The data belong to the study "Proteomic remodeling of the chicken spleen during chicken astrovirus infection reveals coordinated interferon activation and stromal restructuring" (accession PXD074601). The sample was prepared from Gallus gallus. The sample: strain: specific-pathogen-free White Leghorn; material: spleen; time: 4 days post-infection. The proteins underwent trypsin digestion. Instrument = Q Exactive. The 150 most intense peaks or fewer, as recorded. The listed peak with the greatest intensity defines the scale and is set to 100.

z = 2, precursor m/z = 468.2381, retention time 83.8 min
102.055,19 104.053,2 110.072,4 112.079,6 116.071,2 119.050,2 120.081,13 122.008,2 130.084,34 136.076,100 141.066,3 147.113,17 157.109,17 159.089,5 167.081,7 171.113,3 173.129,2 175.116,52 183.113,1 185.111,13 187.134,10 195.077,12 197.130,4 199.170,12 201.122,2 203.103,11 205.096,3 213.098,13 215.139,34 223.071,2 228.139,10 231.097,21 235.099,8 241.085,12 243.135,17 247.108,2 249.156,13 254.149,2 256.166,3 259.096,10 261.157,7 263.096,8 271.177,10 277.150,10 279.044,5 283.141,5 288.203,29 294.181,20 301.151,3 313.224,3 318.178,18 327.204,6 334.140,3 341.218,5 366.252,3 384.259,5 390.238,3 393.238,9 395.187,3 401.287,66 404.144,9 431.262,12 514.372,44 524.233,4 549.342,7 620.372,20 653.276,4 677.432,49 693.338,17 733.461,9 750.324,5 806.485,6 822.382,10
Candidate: IEC[Methylthio]LLGNK - confident, 99%
Formula: C39H70N10O12S2
Calculated monoisotopic mass: 934.4616 Da
Mass error: +0.0 ppm
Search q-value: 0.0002
Precursor neutral mass: 934.462 Da
Fragment annotation: a2 (215.139), y1-NH3 (130.084), Imm-E (102.055), y3 (318.178), y6 (693.338), y1 (147.113), b2 (243.135), y4 (431.262), y7 (822.382), y2 (261.157), y3-NH3 (301.151)